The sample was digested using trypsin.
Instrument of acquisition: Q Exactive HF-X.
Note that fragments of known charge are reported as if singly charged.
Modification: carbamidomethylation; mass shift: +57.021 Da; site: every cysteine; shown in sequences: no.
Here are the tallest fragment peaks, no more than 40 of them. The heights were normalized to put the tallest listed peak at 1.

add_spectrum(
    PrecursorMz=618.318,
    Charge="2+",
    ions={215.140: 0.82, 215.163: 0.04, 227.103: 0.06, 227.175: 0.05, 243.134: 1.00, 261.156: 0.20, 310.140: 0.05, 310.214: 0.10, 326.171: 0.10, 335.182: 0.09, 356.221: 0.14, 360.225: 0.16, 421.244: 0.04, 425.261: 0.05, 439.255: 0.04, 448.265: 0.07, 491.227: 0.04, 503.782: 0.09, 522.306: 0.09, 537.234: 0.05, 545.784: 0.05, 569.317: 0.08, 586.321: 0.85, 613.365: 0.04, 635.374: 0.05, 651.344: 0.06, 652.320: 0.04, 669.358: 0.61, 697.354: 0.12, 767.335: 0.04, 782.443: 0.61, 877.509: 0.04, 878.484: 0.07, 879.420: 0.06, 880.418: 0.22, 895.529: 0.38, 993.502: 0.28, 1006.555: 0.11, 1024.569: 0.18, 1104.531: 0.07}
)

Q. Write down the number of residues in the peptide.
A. The peptide has 10 residues.

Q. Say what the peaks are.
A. 261.156 is y2 +NK, 360.225 is y3 +V, 586.321 is y5 +PE, 767.335 is y6 +T[Phospho], 880.418 is y7 +L, 993.502 is y8 +I, 243.134 is b2 +IE, 356.221 is b3 +I, 669.358 is y6-H3PO4, 335.182 is y6-H3PO4 2+, 782.443 is y7-H3PO4, 895.529 is y8-H3PO4, 448.265 is y8-H3PO4 2+, 1024.569 is y9-H3PO4, 1104.531 is y9-H2O, 877.509 is b8-H3PO4, 215.140 is a2, 227.103 is internal PE, 227.175 is internal IL, 326.171 is internal PEV, 537.234 is internal EILT[Phospho]

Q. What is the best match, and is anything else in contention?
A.
#1 IEILT[Phospho]PEVNK	99%

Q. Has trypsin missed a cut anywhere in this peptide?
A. No missed sites.

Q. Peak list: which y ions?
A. y2, y3, y5, y6, y7 and y8.

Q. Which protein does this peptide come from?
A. Pre-mRNA-splicing factor 18 (PRPF18, Q99633), residues 112 to 121.